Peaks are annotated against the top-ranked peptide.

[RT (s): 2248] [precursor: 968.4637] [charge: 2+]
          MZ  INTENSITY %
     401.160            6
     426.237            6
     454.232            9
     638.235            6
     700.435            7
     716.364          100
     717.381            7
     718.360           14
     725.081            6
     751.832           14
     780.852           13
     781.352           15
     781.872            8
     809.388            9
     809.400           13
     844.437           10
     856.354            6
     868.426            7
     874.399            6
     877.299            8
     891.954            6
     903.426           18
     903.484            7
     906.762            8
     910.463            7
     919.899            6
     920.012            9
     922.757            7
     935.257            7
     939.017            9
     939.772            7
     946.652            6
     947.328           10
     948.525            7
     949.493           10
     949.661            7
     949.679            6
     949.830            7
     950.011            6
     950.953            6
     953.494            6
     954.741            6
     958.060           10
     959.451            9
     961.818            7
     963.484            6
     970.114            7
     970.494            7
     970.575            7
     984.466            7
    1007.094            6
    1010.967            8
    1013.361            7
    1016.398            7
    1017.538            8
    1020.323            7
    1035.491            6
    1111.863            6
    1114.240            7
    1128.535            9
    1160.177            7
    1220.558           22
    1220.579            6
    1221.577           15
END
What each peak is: 716.364: y7, 844.437: y8, 809.388: b6, 1035.491: b8, 1220.579: b10, 780.852: b14²⁺, 959.451: parent-H2O²⁺, 454.232: int(PGGEL), 781.352: b14²⁺+i
ID: FYLNRDPEGQPGGELML
Reliability: highly likely
Other candidates: none in contention
Formula: C86H130N22O27S | Theoretical neutral mass: 1934.9196 Da | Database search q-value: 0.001 | Residues the ladder does not order: F1-D6, P7-E8, P11-E14, L15-L17

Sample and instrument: Sample: Mus musculus. The sample: material: muscle; extract: endogenous peptide extract. Undigested sample; no protease applied. Instrument used: timsTOF HT.